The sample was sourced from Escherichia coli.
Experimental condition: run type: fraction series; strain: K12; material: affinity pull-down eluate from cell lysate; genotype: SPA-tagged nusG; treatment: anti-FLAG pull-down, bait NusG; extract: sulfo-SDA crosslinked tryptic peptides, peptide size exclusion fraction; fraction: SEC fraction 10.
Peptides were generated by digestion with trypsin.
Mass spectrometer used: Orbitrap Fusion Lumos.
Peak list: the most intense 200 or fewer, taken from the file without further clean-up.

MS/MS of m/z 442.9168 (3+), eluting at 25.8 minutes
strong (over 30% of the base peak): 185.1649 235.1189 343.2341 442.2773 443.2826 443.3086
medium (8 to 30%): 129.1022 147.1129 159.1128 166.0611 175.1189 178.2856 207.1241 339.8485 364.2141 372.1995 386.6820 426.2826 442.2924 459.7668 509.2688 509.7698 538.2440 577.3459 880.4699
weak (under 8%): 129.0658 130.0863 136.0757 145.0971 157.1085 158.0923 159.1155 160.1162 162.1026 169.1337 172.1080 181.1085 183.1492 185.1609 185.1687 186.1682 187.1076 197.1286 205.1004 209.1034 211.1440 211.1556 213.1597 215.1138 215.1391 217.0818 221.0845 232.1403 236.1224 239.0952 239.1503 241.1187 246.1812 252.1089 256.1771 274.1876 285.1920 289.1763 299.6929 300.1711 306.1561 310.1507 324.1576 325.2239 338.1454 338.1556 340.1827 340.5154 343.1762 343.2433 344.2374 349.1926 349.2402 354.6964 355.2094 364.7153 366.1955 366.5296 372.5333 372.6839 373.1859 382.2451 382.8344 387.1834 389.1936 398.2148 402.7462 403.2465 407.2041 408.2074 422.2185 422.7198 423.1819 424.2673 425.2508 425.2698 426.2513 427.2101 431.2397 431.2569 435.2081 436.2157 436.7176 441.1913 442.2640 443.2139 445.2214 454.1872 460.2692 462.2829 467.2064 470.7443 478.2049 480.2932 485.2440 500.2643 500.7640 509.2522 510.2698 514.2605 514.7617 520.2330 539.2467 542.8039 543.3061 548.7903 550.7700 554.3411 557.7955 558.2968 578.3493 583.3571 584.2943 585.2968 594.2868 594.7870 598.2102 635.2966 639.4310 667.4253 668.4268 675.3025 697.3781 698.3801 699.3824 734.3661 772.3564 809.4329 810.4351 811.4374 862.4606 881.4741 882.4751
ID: LVPHATMPHPVK
P(correct): 0.99
Formula: C61H99N17O14S | Share of listed intensity explained: 31% | Bond coverage: 10 of 11 | Species: Escherichia coli | Measured neutral mass: 1325.729 Da | Stretches of unproven order: L1-V2
Explained peaks:
y1: 147.1129
y2: 246.1812
y3: 343.2341
y4: 480.2932
y5: 577.3459
y5^2: 289.1763
y6^2: 354.6964
y7: 809.4329
y8: 880.4699
y9^2: 509.2688
y9^3: 339.8485
y10^2: 557.7955
y10^3: 372.1995
b2: 213.1597
y1-H2O: 129.1022
y1-NH3: 130.0863
y3-H2O: 325.2239
y4-H2O: 462.2829
y8-H2O: 862.4606
y9-H2O^2: 500.2643
y10-H2O^2: 548.7903
a2: 185.1649
int PHA: 306.1561
int HAT: 310.1507
int PHAT: 407.2041
int PHPV: 431.2397
int HATM: 441.1913
int TMPH: 467.2064
int PHATM: 538.2440
int PHATMP: 635.2966
a2 M+1: 186.1682
y9^3 M+1: 340.1827
y9^3 M+2: 340.5154
y3 M+1: 344.2374
y10^3 M+1: 372.5333
int PHAT M+1: 408.2074
y9-H2O^2 M+1: 500.7640
y9^2 M+1: 509.7698
y9^2 M+2: 510.2698
int PHATM M+1: 539.2467
y10^2 M+1: 558.2968
y5 M+1: 578.3493
y7 M+1: 810.4351
y7 M+2: 811.4374
y8 M+1: 881.4741
y8 M+2: 882.4751